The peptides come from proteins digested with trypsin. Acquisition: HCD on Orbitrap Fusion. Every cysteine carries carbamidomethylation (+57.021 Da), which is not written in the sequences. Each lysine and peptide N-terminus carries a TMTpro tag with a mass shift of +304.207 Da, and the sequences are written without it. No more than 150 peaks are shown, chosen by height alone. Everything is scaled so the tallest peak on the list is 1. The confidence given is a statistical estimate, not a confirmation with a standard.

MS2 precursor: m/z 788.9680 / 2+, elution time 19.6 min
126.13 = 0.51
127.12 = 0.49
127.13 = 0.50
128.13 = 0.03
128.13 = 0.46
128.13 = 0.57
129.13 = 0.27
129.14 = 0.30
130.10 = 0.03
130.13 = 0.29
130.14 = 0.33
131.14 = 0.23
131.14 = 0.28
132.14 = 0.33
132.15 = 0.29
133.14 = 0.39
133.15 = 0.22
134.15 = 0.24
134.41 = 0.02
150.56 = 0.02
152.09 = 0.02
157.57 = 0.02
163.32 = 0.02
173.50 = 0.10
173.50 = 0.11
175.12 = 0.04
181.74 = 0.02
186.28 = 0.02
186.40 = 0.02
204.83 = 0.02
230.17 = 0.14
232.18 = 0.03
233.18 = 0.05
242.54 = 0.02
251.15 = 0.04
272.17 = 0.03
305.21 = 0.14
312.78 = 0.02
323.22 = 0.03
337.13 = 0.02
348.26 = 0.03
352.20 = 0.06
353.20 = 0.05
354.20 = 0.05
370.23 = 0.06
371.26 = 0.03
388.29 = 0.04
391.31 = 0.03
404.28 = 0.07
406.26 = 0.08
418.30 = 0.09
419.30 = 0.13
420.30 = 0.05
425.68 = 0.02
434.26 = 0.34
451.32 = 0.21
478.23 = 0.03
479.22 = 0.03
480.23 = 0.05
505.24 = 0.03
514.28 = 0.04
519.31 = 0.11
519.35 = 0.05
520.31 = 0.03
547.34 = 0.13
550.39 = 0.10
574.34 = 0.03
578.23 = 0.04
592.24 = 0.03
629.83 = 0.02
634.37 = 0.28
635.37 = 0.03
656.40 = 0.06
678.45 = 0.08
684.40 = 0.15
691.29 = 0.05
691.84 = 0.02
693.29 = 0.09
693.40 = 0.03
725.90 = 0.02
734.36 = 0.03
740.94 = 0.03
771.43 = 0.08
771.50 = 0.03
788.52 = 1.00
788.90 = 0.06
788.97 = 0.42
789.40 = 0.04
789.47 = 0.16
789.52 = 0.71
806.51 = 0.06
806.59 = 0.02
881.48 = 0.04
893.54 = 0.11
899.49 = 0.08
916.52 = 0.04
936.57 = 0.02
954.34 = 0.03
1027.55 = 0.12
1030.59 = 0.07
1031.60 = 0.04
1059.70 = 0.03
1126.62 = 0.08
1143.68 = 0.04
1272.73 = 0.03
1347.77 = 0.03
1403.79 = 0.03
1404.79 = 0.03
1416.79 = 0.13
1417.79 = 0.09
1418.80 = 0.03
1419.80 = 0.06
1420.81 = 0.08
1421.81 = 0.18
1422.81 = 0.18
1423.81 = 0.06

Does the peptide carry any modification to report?
The answer is no.

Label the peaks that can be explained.
y1 +K 451.32; y2 +V 550.39; y3 +Q 678.45; y4 +Q 806.51; y5 +S 893.54; y6 +H 1030.59; y7 +I 1143.68; b1 +E 434.26; b2 +I 547.34; b3 +H 684.40; b4 +S 771.43; b5 +Q 899.49; b6 +Q 1027.55; b6^2+ 514.28; b7 +V 1126.62; b5-H2O 881.48; a1 406.26; a2 519.35; a3 656.40; precursor^2+ 788.97; intact tag 305.21; tag reporter 126.13; tag reporter 127.12; tag reporter 127.13; tag reporter 128.13; tag reporter 128.13; tag reporter 128.13; tag reporter 129.13; tag reporter 129.14; tag reporter 130.13; tag reporter 130.14; tag reporter 131.14; tag reporter 131.14; tag reporter 132.14; tag reporter 132.15; tag reporter 133.14; tag reporter 133.15; tag reporter 134.15; precursor^2+ M+1 789.47; y6 M+1 1031.60

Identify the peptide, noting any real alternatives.
EIHSQQVK
Confidence: very high

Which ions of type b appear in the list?
b1, b2, b3, b4, b5, b6 and b7.

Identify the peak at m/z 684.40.
Identity of m/z 684.40: b3 - the first 3 residues (EIH), charge 1+.